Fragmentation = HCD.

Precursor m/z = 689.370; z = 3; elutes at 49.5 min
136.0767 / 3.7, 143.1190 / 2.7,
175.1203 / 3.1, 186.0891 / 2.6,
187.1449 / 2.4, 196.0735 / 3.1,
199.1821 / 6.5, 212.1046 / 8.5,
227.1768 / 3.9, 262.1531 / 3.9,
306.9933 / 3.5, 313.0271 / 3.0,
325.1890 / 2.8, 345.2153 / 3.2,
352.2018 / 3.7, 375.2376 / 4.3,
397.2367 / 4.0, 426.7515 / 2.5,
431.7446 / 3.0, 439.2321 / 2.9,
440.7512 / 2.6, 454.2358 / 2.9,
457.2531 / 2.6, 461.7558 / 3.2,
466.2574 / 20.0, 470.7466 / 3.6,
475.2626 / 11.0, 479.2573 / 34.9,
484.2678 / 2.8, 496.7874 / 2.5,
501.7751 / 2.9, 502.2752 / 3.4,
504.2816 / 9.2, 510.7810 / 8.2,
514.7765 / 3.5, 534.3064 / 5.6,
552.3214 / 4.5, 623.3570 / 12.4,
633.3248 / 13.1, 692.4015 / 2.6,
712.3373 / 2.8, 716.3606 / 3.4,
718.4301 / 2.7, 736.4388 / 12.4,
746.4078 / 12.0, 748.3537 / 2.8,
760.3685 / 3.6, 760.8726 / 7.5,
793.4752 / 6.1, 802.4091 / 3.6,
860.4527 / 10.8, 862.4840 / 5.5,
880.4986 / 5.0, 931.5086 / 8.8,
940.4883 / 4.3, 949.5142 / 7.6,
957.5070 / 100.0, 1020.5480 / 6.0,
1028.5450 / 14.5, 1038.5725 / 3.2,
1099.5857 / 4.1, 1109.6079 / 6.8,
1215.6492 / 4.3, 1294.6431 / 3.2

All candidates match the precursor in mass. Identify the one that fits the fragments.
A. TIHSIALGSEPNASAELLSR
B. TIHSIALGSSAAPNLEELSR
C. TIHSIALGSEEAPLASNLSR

Choose B, TIHSIALGSSAAPNLEELSR. The counts of b and y ions that match are 11 for A, 23 for B and 11 for C.

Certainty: 99%
Assignments: y1 (175.12), a2 (187.14), int. PN (212.10), y2 (262.15), int. PNL (325.19), b3 (352.20), y3 (375.24), b8++ (397.24), b9-H2O++ (431.74), b4 (439.23), b9++ (440.75), int. PNLE (454.24), y8-NH3++ (470.75), b10-H2O++ (475.26), y8++ (479.26), b10++ (484.27), y4 (504.28), b11-H2O++ (510.78), y9++ (514.78), b5-H2O (534.31), b5 (552.32), b6 (623.36), y5 (633.32), b7-H2O (718.43), b7 (736.44), y6 (746.41), y7 (860.45), b9-H2O (862.48), b9 (880.50), y8-NH3 (940.49), b10-H2O (949.51), y8 (957.51), b11-H2O (1020.55), y9 (1028.55), b11 (1038.57), y10 (1099.59), b12 (1109.61)